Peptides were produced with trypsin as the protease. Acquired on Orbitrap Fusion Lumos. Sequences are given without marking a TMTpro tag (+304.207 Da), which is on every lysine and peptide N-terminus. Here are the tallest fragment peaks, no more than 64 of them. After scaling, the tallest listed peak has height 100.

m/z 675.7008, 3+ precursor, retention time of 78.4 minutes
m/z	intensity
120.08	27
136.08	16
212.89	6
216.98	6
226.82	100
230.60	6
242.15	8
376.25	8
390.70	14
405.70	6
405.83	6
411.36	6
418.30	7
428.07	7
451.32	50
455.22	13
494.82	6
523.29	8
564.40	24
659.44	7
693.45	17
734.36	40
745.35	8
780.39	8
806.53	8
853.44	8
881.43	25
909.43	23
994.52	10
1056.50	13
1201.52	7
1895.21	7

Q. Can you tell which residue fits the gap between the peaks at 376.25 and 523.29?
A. Peak-to-peak difference 147.04; matches methionine (M) with oxidation, residue mass 147.04.

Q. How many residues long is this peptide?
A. A total of 11 residues.

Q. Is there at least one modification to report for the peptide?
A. Yes; oxidation on M2.

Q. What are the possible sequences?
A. AM[+15.9949]QEEFYLELK, 0.99

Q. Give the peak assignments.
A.
y1: 451.32
F immonium: 120.08
a5: 881.43
y2: 564.40
b5: 909.43
y3: 693.45
Y immonium: 136.08
b6: 1056.50
y4: 806.53
b4: 780.39
b2: 523.29
b1: 376.25

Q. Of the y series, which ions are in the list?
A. y1, y2, y3 and y4.

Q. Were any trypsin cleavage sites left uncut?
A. No site was missed.

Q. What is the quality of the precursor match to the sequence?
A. With a calculated m/z of 675.7001, the error comes to +1.0 ppm.

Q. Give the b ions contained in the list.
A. b1, b2, b4, b5 and b6.